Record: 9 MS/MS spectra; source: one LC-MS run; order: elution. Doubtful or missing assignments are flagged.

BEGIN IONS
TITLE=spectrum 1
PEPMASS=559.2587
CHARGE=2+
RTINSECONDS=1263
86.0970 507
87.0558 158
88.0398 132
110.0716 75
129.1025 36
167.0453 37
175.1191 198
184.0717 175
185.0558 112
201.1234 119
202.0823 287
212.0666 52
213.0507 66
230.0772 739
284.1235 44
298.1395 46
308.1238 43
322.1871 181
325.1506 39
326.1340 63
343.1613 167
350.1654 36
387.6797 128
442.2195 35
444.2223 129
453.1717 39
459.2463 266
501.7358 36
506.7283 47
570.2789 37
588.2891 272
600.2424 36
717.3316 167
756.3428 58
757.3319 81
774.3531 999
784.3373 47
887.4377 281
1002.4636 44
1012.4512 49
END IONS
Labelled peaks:
- imm. L/I, 86.10
- a1, 87.06
- imm. D, 88.04
- imm. H, 110.07
- y1, 175.12
- a2, 202.08
- b2-H2O, 212.07
- b2-NH3, 213.05
- b2, 230.08
- b3-H2O, 325.15
- b3-NH3, 326.13
- b3, 343.16
- y6++, 387.68
- y7++, 444.22
- y8++, 501.74
- y6-NH3, 757.33
- y6, 774.35
- y7, 887.44
- y8, 1002.46
Peptide call: NDLHHGMHR selected as M+1 - 90%

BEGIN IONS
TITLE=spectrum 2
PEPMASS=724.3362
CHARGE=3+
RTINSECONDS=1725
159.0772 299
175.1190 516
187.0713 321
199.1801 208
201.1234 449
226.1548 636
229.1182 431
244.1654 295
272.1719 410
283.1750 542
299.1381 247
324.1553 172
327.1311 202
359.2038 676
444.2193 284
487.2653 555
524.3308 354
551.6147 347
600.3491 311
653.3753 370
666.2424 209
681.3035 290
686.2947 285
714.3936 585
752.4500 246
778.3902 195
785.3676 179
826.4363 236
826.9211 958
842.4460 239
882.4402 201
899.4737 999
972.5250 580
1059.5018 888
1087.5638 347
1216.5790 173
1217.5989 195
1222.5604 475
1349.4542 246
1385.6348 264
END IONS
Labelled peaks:
- internal AD-CO, 159.08
- y1, 175.12
- internal AD, 187.07
- a2, 201.12
- b2, 229.12
- y2, 272.17
- y3, 359.20
- y4, 487.27
- y5, 600.35
- b7, 686.29
- y6, 714.39
- b8, 785.37
- y7, 842.45
- y8-NH3, 882.44
- y8, 899.47
- y9, 1059.50
- y10, 1222.56
- y11, 1385.63
Peptide call: VEADDVGVYYC(+57.02)GQNLQSPR selected as M+1 - 99%

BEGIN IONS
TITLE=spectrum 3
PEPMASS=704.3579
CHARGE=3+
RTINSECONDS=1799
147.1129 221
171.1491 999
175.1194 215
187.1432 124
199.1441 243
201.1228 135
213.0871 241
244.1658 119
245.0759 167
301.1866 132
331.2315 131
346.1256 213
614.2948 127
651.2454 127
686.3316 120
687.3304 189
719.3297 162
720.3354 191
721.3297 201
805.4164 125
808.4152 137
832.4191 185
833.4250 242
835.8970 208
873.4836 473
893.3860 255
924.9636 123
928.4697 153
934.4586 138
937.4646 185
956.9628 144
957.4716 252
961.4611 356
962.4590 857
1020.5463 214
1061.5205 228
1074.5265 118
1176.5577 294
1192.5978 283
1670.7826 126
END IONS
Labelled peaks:
- y1, 147.11
- a2, 171.15
- b2, 199.14
- y3, 331.23
- internal PW(+31.99)QVA, 614.29
- internal PAYM(+15.99)GD, 651.25
- y14++, 835.90
- y7, 873.48
- y17-CH4SO++, 924.96
- y17++, 956.96
- y17++ iso1, 957.47
- y8, 1020.55
- y10, 1192.60
- y14, 1670.78
Peptide call: VVGGKPAYM(+15.99)GDFPW(+31.99)QVAIK - 35%; else another sequence or form - 65%

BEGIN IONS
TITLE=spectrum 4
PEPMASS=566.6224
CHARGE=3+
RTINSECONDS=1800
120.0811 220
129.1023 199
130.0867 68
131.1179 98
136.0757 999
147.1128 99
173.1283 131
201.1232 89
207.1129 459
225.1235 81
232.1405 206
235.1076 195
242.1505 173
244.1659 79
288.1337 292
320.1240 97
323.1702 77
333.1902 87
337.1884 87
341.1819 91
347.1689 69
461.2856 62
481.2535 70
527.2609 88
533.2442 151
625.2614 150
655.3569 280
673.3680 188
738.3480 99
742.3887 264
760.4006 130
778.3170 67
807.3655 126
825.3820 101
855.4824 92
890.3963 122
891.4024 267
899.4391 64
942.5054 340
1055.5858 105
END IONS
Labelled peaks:
- y1-H2O, 129.10
- y1-NH3, 130.09
- imm. Y, 136.08
- y1, 147.11
- internal LS-CO, 173.13
- internal LS, 201.12
- a2, 207.11
- b2, 235.11
- b3-H2O, 288.13
- y2, 333.19
- y5++, 337.19
- internal PDK, 341.18
- y3, 461.29
- internal PDKW, 527.26
- b6-H2O, 625.26
- y5-H2O, 655.36
- y5, 673.37
- b7-H2O, 738.35
- y6, 742.39
- b8-H2O, 825.38
- y7, 855.48
- y8, 942.51
- y9, 1055.59
Peptide call: YAASSYLSLS(-18.01)PDKWK - 50%; else YAASSYLS(-18.01)LSPDKWK - 30%; else another sequence or form - 20%
Positional isomers that this scan does not fully resolve.

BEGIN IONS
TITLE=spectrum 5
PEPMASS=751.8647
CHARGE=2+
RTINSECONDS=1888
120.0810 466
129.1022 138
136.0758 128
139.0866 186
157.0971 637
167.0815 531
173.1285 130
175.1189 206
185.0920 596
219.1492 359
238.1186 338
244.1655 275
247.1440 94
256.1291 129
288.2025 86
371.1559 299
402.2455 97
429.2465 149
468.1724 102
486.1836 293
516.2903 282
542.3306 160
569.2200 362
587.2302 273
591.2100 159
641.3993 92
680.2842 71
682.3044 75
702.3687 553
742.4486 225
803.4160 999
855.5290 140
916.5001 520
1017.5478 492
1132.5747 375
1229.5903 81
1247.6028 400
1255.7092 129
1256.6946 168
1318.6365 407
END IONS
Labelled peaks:
- a2, 157.10
- b2-H2O, 167.08
- y1, 175.12
- b2, 185.09
- b3-H2O, 238.12
- b3, 256.13
- y2, 288.20
- b4, 371.16
- y3, 402.25
- b5-H2O, 468.17
- b5, 486.18
- y4, 516.29
- b6-H2O, 569.22
- b6, 587.23
- b7-H2O, 682.30
- y5, 702.37
- y6, 803.42
- y7, 916.50
- y8, 1017.55
- y9, 1132.57
- y10-H2O, 1229.59
- y10, 1247.60
- y11, 1318.64
Peptide call: (+26.02)-ASADDTLTWNNLR - 85%; else another sequence or form - 15%

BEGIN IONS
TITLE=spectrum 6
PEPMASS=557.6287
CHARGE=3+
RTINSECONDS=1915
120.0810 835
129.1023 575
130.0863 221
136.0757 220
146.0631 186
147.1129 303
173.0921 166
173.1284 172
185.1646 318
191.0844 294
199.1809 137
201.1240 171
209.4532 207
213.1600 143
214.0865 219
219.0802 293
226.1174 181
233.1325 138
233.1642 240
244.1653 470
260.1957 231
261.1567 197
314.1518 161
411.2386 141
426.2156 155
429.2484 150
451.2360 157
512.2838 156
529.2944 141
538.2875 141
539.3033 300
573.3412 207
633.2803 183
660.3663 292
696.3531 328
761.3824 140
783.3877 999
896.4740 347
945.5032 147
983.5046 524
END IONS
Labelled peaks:
- imm. F, 120.08
- y1-H2O, 129.10
- y1-NH3, 130.09
- y1, 147.11
- a2, 233.16
- b2, 261.16
- y5, 633.28
- b12-H2O++, 696.35
- y6, 761.38
- y8, 945.50
Peptide call: IFM(+15.99)LGFALKDEQNK selected as M+1 - 75%; else another sequence or form - 25%

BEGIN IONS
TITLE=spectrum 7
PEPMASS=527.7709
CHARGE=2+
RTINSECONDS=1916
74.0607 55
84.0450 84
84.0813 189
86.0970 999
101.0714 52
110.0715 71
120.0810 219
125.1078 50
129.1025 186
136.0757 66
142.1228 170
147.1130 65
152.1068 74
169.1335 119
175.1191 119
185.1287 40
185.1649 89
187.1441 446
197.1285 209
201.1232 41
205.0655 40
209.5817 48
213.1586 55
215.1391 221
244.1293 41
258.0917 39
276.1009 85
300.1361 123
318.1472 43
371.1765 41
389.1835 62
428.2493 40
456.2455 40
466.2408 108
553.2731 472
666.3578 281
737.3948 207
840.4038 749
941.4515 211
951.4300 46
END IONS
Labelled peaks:
- imm. T, 74.06
- imm. L/I, 86.10
- imm. F, 120.08
- y1, 175.12
- internal AL, 185.13
- a2, 187.14
- b2-H2O, 197.13
- internal LS, 201.12
- internal TC, 205.07
- b2, 215.14
- internal TCA-H2O, 258.09
- internal TCA, 276.10
- b3-H2O, 300.14
- b3, 318.15
- b4-H2O, 371.18
- b4, 389.18
- y4, 466.24
- y5, 553.27
- y6, 666.36
- y7, 737.39
- y8, 840.40
- y9, 941.45
Peptide call: LTCALSSGFR - 99%

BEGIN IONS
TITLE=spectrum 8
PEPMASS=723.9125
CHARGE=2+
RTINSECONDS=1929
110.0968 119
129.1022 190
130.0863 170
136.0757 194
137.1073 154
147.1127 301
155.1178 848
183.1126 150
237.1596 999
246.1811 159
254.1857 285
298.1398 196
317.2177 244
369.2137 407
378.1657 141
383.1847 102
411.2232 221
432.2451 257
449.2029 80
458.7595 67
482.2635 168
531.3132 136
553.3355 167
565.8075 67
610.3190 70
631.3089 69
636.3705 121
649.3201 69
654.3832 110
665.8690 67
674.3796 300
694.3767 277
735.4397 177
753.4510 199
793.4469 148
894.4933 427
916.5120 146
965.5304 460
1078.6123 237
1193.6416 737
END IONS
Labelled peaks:
- y1-H2O, 129.10
- y1-NH3, 130.09
- imm. Y, 136.08
- y1, 147.11
- b2-NH3, 237.16
- y2, 246.18
- b2, 254.19
- y3, 317.22
- b3, 369.21
- internal YVD, 378.17
- y4, 432.25
- internal YVDA, 449.20
- b8++, 458.76
- y5, 531.31
- b5, 553.34
- b10++, 565.81
- b6-H2O, 636.37
- b6, 654.38
- y6, 694.38
- b7-H2O, 735.44
- b7, 753.45
- y7, 793.45
- y8, 894.49
- b8, 916.51
- y9, 965.53
- y10, 1078.61
- y11, 1193.64
Peptide call: (+26.02)-VKDLATVYVDAVK - 85%; else another sequence or form - 15%

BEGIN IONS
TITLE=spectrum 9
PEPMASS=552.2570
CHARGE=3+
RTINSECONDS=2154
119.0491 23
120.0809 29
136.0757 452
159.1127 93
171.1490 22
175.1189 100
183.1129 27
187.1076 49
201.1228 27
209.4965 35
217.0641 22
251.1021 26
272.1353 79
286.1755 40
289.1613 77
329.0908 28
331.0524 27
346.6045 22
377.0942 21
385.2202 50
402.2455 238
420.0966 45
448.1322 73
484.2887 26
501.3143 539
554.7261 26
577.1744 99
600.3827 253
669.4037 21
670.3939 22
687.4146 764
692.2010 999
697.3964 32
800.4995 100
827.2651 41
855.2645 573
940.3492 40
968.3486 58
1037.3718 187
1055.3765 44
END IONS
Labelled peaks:
- imm. Y, 136.08
- internal SV-CO, 159.11
- y1, 175.12
- internal LS-H2O, 183.11
- internal SV, 187.11
- internal LS, 201.12
- b2, 217.06
- y2-NH3, 272.14
- internal SVV, 286.18
- y2, 289.16
- b3, 377.09
- y3-NH3, 385.22
- y3, 402.25
- b4, 448.13
- y4-NH3, 484.29
- y4, 501.31
- b5, 577.17
- y5, 600.38
- y6-H2O, 669.40
- y6-NH3, 670.39
- y6, 687.41
- b6, 692.20
- y7, 800.50
- a7, 827.27
- b7, 855.26
- a8, 940.35
- b8, 968.35
- b9-H2O, 1037.37
- b9, 1055.38
Peptide call: M(+15.99)S(-18.01)C(+57.02)AEDYLSVVLNR - 80%; else M(+15.99)SC(+57.02)AED(-18.01)YLSVVLNR - 5%; else another sequence or form - 15%
Positional isomers that this scan does not fully resolve.

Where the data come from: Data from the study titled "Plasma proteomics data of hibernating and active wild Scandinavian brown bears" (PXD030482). The sample is from Ursus arctos arctos. EDTA plasma denatured with deoxycholate, reduced, alkylated, 50K MWCO filtration, permeate trypsin digested, StageTip desalted; nanoLC (C18, 60 min gradient) Q Exactive HF, data-dependent top-20 HCD, positive mode. The sample: material: blood plasma (EDTA); extract: 50K MWCO filter permeate. Peptides were produced with trypsin as the protease. Instrument: Q Exactive HF (fragmentation by HCD).